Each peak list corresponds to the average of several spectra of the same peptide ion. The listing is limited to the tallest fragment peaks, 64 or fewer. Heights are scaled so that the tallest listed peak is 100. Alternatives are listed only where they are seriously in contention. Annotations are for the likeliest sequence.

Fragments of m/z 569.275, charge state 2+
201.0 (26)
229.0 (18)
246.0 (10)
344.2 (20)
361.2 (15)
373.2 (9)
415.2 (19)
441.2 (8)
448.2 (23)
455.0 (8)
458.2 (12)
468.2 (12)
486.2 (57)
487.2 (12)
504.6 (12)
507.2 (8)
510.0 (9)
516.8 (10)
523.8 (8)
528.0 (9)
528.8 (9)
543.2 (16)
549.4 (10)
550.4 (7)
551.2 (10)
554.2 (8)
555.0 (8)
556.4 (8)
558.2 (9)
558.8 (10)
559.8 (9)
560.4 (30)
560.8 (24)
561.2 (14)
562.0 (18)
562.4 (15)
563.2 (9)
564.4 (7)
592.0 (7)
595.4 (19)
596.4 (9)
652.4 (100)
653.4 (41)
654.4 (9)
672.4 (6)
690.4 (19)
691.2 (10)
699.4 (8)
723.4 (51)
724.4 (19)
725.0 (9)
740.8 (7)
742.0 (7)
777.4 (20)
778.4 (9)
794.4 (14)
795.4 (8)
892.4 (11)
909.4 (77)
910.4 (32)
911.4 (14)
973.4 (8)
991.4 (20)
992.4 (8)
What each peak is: 229.0 (b2) | 344.2 (b3 or y3-NH3) | 361.2 (y3) | 415.2 (b4) | 448.2 (y4) | 458.2 (a5) | 468.2 (b5-H2O) | 486.2 (b5) | 487.2 (b5 isotope) | 543.2 (b6) | 560.4 (precursor-H2O^2+) | 595.4 (y5) | 596.4 (y5 isotope) | 652.4 (y6) | 653.4 (y6 isotope) | 672.4 (b7-H2O) | 690.4 (b7) | 723.4 (y7) | 724.4 (y7 isotope) | 777.4 (b8 or y8-NH3) | 794.4 (y8) | 795.4 (y8 isotope) | 892.4 (b9) | 909.4 (y9) | 910.4 (y9 isotope) | 973.4 (b10-H2O) | 991.4 (b10) | 992.4 (b10 isotope)
Peptide call: DIDAAGFSDVK
Match confidence: firm
Other candidates: none
Mods: none | Monoisotopic mass: 1136.5350 Da | Bond coverage: 9 of 10 | Order not shown by the fragments: D1-I2

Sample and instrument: The origin of the sample is Danio rerio. These are CID spectra. Fragment masses are of low resolution, good to about 0.5 m/z.